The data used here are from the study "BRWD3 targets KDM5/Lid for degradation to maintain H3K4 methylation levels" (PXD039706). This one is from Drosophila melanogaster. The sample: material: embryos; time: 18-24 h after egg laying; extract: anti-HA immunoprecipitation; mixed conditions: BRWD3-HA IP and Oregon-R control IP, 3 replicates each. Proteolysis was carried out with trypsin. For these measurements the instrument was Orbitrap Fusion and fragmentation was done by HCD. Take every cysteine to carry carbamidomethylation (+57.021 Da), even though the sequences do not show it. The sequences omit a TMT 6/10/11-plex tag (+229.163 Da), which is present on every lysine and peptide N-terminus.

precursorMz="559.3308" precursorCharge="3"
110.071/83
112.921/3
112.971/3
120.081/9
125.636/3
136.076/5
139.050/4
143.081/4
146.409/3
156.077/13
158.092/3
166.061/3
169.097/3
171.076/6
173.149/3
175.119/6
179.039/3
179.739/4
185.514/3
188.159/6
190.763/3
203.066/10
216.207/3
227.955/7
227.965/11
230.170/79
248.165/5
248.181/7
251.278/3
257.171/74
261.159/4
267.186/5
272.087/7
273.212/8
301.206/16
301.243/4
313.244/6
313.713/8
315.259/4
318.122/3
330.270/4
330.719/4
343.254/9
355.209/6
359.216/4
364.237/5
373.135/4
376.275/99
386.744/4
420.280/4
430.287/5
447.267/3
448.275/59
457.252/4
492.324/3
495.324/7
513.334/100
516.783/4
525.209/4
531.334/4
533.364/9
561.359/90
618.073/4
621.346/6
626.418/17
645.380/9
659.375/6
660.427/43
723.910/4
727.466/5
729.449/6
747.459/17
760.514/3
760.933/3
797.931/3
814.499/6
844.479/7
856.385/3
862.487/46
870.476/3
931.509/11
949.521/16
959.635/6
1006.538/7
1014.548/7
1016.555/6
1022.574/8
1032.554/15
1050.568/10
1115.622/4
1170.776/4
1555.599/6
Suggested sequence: AFIVSDSTIHK
Reliability: 99%
Modified residues: only the fixed ones
Chemical formula: C71[13C]8H128N16[15N]2O21
Theoretical neutral mass: 1674.9711 Da
Error: -0.3 ppm
Cleavages seen: 10 of 10
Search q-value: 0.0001
Source protein: Unconventional myosin ID (Myo31DF, Q23978)
Position in protein: 874-884
Species: Drosophila melanogaster
Observed mass: 1674.971 Da
Peak identities:
* 376.275 = y1
* 513.334 = y2
* 257.171 = y2^2+
* 626.418 = y3
* 313.713 = y3^2+
* 727.466 = y4
* 364.237 = y4^2+
* 814.499 = y5
* 1016.555 = y7
* 1115.622 = y8
* 301.206 = b1
* 448.275 = b2
* 561.359 = b3
* 660.427 = b4
* 747.459 = b5
* 862.487 = b6
* 949.521 = b7
* 1050.568 = b8
* 495.324 = y2-H2O
* 729.449 = b5-H2O
* 844.479 = b6-H2O
* 931.509 = b7-H2O
* 1032.554 = b8-H2O
* 273.212 = a1
* 420.280 = a2
* 533.364 = a3
* 1022.574 = a8
* 203.066 = internal SD
* 261.159 = internal FI
* 110.071 = imm H
* 120.081 = imm F
* 230.170 = whole tag